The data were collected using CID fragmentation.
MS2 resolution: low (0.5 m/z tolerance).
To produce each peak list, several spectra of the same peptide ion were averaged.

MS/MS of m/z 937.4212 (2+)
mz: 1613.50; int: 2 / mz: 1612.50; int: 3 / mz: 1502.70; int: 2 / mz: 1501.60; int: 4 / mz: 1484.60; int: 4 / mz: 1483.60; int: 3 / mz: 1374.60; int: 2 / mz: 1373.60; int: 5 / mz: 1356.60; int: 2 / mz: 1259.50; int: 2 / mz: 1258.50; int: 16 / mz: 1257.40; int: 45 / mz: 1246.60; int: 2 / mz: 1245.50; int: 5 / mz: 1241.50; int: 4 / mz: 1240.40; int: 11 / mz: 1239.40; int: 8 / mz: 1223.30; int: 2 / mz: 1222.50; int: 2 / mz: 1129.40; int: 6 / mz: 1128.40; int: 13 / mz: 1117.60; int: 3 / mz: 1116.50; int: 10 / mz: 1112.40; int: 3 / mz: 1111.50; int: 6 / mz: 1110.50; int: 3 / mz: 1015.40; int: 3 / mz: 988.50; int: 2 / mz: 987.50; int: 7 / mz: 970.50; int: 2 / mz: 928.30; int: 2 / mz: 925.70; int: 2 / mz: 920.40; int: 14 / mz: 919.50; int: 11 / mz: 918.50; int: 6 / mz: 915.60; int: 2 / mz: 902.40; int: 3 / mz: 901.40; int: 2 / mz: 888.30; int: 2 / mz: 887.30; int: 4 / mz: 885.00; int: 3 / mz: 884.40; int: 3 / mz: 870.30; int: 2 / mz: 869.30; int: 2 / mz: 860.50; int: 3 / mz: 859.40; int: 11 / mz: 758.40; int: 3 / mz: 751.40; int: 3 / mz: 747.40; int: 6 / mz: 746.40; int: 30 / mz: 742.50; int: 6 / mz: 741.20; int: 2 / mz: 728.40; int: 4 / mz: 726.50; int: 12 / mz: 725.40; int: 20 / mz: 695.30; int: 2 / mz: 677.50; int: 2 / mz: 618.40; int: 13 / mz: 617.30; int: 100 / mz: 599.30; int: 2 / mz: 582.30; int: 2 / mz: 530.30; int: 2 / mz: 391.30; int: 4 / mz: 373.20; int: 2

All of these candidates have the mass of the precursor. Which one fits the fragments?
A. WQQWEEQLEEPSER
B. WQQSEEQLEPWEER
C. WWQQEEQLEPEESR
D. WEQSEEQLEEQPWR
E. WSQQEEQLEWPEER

C, peptide WWQQEEQLEPEESR. In terms of matched b and y ions, the counts are 13 for A, 1 for B, 18 for C, 0 for D and 1 for E.

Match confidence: almost certain
Identified fragments: y(3) 391.30, y(5) 617.30, y(6) 746.40, y(8) 987.50, y(9) 1116.50, y(10) 1245.50, y(11) 1373.60, y(12) 1501.60, y(12)(2+) 751.40, b(5) 758.40, b(6) 887.30, b(7) 1015.40, b(8) 1128.40, b(9) 1257.40, b(11) 1483.60, y(5)-H2O 599.30, y(6)-H2O 728.40, y(8)-NH3 970.50, y(11)-NH3 1356.60, y(12)-NH3 1484.60, b(5)-NH3 741.20, b(6)-H2O 869.30, b(6)-NH3 870.30, b(8)-H2O 1110.50, b(8)-NH3 1111.50, b(9)-NH3 1240.40, y(7) or a(6) 859.40, y(5) M+1 618.40, y(6) M+1 747.40, b(6) M+1 888.30, y(8) M+1 988.50, b(8)-NH3 M+1 1112.40, y(9) M+1 1117.60, b(8) M+1 1129.40, b(9)-NH3 M+1 1241.50, y(10) M+1 1246.60, b(9) M+1 1258.50, y(11) M+1 1374.60, y(12) M+1 1502.70